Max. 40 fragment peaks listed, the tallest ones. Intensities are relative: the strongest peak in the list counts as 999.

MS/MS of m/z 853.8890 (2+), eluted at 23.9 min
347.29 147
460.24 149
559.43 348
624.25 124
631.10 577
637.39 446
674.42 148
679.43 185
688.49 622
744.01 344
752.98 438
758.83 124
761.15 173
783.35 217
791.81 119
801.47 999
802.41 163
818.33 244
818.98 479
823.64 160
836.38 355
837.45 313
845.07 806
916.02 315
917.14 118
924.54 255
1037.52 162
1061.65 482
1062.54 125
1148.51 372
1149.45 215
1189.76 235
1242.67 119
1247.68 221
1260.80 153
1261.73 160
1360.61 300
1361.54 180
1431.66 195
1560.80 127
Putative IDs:
* AMEN[+0.9840]AQHSYDVIAEK (confidence 98%)
Modified residues: deamidation on N4
Precursor error: +1.0 ppm
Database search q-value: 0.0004
Protein match: Flavin-dependent thymidylate synthase (thyX, A0ABT5UPC4)
Residues: 123-137
Species: Eubacterium limosum
Order not fixed by the main ion series: S8-Y9
Assignments:
- 347.29: y3+
- 460.24: y4+
- 559.43: y5+
- 674.42: y6+
- 924.54: y8+
- 1061.65: y9+
- 1189.76: y10+
- 1260.80: y11+
- 631.10: y11++
- 688.49: y12++
- 752.98: y13++
- 818.33: y14++
- 783.35: b7+
- 1148.51: b10+
- 1247.68: b11+
- 624.25: b11++
- 1360.61: b12+
- 1431.66: b13+
- 1560.80: b14+
- 1242.67: y11-H2O+
- 679.43: y12-H2O++
- 845.07: precursor-H2O++
- 1062.54: y9+ isotope
- 1149.45: b10+ isotope
- 1361.54: b12+ isotope

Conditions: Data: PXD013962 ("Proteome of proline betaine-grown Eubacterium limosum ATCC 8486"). The sample material stems from Eubacterium limosum. Conditions of this sample: strain: ATCC 8486; material: cells; medium: defined medium with 50 mM proline betaine; treatment: growth substrate proline betaine. The peptides result from digestion with trypsin. Data were collected on Orbitrap Fusion. Expect fragment mass errors of up to 0.5 m/z.